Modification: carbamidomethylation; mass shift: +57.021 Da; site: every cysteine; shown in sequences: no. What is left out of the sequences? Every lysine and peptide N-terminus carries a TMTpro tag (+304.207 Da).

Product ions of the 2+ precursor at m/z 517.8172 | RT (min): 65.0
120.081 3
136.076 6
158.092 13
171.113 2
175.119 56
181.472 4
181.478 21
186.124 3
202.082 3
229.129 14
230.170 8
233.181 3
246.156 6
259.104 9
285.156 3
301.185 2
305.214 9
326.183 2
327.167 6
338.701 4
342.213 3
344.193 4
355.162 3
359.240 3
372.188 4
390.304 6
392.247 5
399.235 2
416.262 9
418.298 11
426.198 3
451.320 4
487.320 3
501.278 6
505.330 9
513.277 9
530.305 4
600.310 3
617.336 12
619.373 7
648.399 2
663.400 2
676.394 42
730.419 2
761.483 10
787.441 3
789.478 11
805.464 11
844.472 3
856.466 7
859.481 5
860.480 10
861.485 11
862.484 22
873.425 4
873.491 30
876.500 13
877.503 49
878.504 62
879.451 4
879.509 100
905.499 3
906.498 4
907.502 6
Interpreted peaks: [(158.092, "y1-NH3"), (175.119, "y1"), (229.129, "y2-NH3"), (246.156, "y2"), (259.104, "int. SNG"), (285.156, "int. NGL"), (305.214, "whole tag"), (342.213, "y3-NH3"), (359.240, "y3"), (372.188, "int. SNGL"), (390.304, "a1"), (399.235, "y4-NH3"), (416.262, "y4"), (418.298, "b1"), (487.320, "b2-H2O"), (505.330, "b2"), (513.277, "y5-NH3"), (530.305, "y5"), (600.310, "y6-NH3"), (617.336, "y6"), (619.373, "b3"), (648.399, "a4"), (676.394, "b4"), (761.483, "a5"), (789.478, "b5")]
Peptide: LSNGLAR
Assignment confidence: 99%
Close rivals: nothing close
Modified residues: only the fixed ones
Monoisotopic mass: 1033.6205 Da
Precursor mass error: -0.6 ppm
Explained intensity: 37%
Cleavages seen: 6 of 6
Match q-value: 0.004
Neutral mass: 1033.620 Da
Order not fixed by the main ion series: none

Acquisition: The study's record names Homo sapiens and Mus musculus. The sample: run type: fraction series; material: hippocampus; tmt channels: wild type and Crbn knockout mice (4 each); fraction: 14. The digestion used trypsin. The fragmentation method was HCD, and the measurements were made on Orbitrap Eclipse.